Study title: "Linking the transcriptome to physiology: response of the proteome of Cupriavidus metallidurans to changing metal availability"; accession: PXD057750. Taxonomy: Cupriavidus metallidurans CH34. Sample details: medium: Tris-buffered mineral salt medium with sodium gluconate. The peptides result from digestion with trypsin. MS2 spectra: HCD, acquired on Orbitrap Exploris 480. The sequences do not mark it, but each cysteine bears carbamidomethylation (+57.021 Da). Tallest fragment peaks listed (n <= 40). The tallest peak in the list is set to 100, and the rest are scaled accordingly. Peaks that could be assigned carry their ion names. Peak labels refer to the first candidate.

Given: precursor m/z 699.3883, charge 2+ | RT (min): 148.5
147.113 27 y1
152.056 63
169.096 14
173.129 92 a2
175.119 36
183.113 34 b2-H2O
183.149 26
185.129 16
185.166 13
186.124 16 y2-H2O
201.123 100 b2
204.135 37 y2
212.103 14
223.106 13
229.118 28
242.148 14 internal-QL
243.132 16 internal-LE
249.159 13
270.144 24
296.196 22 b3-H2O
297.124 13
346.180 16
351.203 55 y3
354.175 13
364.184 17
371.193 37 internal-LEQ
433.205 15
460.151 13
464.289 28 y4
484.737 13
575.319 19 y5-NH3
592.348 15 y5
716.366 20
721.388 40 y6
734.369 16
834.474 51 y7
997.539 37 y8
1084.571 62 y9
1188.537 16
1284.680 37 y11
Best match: ISLSYLEQLFGK, 99%
Error: +1.3 ppm
Bonds covered: 11 of 11
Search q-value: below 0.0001
Measured neutral mass: 1396.762 Da
Stretches of unproven order: none